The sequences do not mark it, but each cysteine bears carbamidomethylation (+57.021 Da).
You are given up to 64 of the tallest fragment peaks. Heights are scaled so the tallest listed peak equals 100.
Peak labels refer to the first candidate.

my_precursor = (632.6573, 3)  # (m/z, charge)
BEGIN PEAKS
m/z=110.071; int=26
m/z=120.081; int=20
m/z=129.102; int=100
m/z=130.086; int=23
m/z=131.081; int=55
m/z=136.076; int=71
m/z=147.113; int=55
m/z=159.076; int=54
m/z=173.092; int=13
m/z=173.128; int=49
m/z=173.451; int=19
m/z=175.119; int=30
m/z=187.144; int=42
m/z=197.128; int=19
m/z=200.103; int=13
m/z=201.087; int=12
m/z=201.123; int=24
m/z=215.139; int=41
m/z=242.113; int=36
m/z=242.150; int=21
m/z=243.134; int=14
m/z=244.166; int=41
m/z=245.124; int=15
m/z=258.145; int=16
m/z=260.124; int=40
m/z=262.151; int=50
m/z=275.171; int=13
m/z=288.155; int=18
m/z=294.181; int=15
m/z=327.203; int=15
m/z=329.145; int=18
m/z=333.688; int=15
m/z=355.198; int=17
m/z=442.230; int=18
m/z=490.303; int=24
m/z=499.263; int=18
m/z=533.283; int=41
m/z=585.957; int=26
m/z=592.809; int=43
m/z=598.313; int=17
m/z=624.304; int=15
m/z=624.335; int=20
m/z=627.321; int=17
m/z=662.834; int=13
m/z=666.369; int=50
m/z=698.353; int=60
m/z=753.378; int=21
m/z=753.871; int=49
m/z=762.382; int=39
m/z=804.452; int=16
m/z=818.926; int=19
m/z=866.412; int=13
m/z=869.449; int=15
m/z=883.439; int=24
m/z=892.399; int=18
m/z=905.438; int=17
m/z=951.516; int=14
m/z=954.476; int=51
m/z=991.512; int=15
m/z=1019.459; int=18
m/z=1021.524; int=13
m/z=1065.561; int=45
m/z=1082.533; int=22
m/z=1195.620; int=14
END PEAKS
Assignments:
147.113: y1
275.171: y2
499.263: y4
627.321: y5
883.439: y7
954.476: y8
1082.533: y9
1195.620: y10
598.313: y10++
662.834: y11++
698.353: y12++
762.382: y13++
818.926: y14++
869.449: y15++
159.076: b2
260.124: b3
129.102: y1-H2O
130.086: y1-NH3
258.145: y2-NH3
866.412: y7-NH3
753.378: y13-H2O++
753.871: y13-NH3++
242.113: b3-H2O
355.198: b4-H2O
131.081: a2
173.092: int. AT
187.144: int. TL-CO
197.128: int. TL-H2O
200.103: int. QA
201.087: int. AE
215.139: int. TL
242.150: int. LQ
243.134: int. EL
329.145: int. QAE
442.230: int. LQAE
110.071: imm(H)
Peptide: SATLQAELQAQQQSHQK - 0.99
Mods: none; Molecular formula: C78H130N26O29; Explained intensity: 58%; Bond coverage: 13 of 16; Measured neutral mass: 1894.950 Da

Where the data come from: Species in the dataset: Sulfurospirillum multivorans and Sulfurospirillum cavolei NBRC 109482. Recorded for this sample: material: cells; extract: crude extract, short SDS gel cleanup. Digestion was done with trypsin. Peptides were fragmented with HCD and the spectra were recorded on Orbitrap Fusion.